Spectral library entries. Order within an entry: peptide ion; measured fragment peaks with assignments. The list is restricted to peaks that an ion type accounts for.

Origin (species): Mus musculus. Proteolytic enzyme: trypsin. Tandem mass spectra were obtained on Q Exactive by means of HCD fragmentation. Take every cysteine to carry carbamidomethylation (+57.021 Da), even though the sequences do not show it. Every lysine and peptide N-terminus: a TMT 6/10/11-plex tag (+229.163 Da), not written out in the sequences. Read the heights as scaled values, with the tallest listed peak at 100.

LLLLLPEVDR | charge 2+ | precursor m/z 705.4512
102.06	4	immonium E
112.09	4	immonium R-17
158.09	4	y1-17
175.12	68	y1
199.11	3	int(PE-28)
227.10	13	int(PE)
230.17	100	whole tag
273.12	3	y2-17
315.26	15	a1
326.17	4	int(PEV)
340.26	2	int(LLL)
343.25	43	b1
389.21	10	y3
428.34	3	a2
441.20	4	int(PEVD)
456.34	33	b2
569.42	32	b3
598.28	4	y5-17
615.31	4	y5
682.51	34	b4
728.39	10	y6
795.59	17	b5
841.48	9	y7
954.57	6	y8
1067.65	12	y9
Assignment confidence: secure

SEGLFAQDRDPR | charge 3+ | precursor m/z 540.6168
101.07	1	immonium Q
112.09	7	immonium R-17
120.08	9	immonium F
157.11	4	y1-18
158.09	9	y1-17
175.12	58	y1
200.10	2	int(AQ)
213.09	2	int(DP)
230.17	14	whole tag
254.16	8	y2-18
255.15	10	y2-17
272.14	8	int(DR)
272.17	100	y2
289.21	2	a1
317.20	3	b1
418.25	2	a2
446.25	5	b2
503.27	7	b3
588.36	6	a4
616.35	13	b4
617.32	9	b9(2+)
674.84	19	b10(2+)
735.43	2	a5
763.42	8	b5
834.46	4	b6
962.51	2	b7
1077.54	4	b8
Assignment confidence: secure

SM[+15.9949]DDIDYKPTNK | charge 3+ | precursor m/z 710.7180
136.08	7	immonium Y
230.17	100	whole tag
289.21	13	a1
317.20	8	b1
376.28	31	y1
490.32	9	y2
515.27	18	b3-64
523.34	8	y5(2+)
604.87	38	y6(2+)
630.29	29	b4-64
671.39	4	y4-17
688.42	46	y4
718.93	7	y8(2+)
719.43	8	int(YKPT)
858.40	30	b6-64
1021.47	3	b7-64
Assignment confidence: secure

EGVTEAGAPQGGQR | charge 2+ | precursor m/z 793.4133
175.12	34	y1
230.17	100	whole tag
331.22	74	a1
359.21	58	b1
416.23	82	b2
487.31	40	a3
515.30	53	b3
616.35	30	b4
625.31	28	y6-17
642.33	30	y6
745.39	32	b5
841.43	46	y9
873.45	52	b7
944.49	45	b8
1071.52	38	y11
1227.61	34	y13
Assignment confidence: secure